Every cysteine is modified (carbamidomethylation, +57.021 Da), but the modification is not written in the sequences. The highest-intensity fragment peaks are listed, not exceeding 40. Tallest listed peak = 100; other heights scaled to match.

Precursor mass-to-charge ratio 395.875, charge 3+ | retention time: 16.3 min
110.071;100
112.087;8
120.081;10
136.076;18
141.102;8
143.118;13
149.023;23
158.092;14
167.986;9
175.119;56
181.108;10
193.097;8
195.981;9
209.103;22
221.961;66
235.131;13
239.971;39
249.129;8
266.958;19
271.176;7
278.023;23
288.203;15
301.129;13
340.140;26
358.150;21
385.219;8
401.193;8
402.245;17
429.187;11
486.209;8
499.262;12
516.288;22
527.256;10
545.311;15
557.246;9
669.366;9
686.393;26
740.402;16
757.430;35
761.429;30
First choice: AGYHAGINNLR
Reliability: 99%
Modified residues: none; Calculated monoisotopic mass: 1184.6051 Da; Share of listed intensity explained: 58%; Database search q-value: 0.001; Peptide ends: one end was not made by the enzyme
Labelled peaks:
  175.119 y1 +R
  288.203 y2 +L
  402.245 y3 +N
  516.288 y4 +N
  686.393 y6 +GI
  757.430 y7 +A
  429.187 b4
  557.246 b6 +AG
  158.092 y1-17
  271.176 y2-17
  385.219 y3-17
  499.262 y4-17
  669.366 y6-17
  740.402 y7-17
  401.193 a4
  181.108 internal-HA-28
  209.103 internal-HA
  301.129 internal-YH
  358.150 internal-GYH
  110.071 imm. H
  112.087 imm. R-17
  136.076 imm. Y

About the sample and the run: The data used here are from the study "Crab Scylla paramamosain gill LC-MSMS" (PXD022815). Species: Scylla paramamosain. The protein sample was treated with trypsin for digestion. Setup: Orbitrap Fusion Lumos, HCD.